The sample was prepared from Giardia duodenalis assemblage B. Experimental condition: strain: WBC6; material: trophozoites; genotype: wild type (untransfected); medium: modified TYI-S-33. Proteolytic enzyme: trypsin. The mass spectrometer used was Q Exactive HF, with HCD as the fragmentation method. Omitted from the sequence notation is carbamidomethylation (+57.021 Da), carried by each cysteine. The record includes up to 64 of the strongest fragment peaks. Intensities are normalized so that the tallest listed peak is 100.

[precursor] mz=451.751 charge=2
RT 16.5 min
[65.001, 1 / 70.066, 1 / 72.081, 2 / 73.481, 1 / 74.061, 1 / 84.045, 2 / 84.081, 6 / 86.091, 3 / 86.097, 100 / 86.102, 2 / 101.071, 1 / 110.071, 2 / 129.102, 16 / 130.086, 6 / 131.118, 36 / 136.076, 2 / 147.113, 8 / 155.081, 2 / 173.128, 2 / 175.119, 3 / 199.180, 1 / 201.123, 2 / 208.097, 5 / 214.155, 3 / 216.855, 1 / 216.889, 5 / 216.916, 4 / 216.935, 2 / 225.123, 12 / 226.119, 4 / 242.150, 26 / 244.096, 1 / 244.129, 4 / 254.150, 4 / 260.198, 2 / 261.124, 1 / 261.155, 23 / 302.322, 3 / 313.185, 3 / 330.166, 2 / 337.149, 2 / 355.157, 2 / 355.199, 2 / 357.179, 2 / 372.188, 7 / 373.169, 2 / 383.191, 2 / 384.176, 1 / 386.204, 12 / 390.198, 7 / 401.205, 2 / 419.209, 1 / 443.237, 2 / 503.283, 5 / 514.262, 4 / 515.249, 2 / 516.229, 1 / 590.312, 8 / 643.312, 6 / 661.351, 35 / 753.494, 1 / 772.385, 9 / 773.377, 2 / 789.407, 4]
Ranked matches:
1. LQASLENK | 99%
Mods: none
Matched intensity: 73%
Cleavages seen: 7 of 7
Protein: Elongation factor 1 beta/ guanine nucleotide exchange domain protein/ translation elongation factor (QR46_4195, A0A132NPA1)
Position in protein: 121-128
Residues whose order the peaks leave open: none
Ion assignments: 84.045 (imm(E-H2O)), 84.081 (imm(K-NH3)), 86.097 (imm(L/I)), 101.071 (imm(Q)), 129.102 (y1-H2O), 130.086 (y1-NH3), 147.113 (y1), 173.128 (internal SL-CO), 201.123 (internal SL), 214.155 (a2), 225.123 (b2-NH3), 242.150 (b2), 244.129 (y2-NH3), 261.155 (y2), 313.185 (b3), 330.166 (internal SLE), 357.179 (internal LEN), 372.188 (y3-H2O), 373.169 (y3-NH3), 383.191 (b4-NH3), 386.204 (y7-H2O++), 390.198 (y3), 401.205 (internal ASLE), 443.237 (precursor-NH3++), 503.283 (y4), 590.312 (y5), 661.351 (y6), 772.385 (y7-NH3), 789.407 (y7)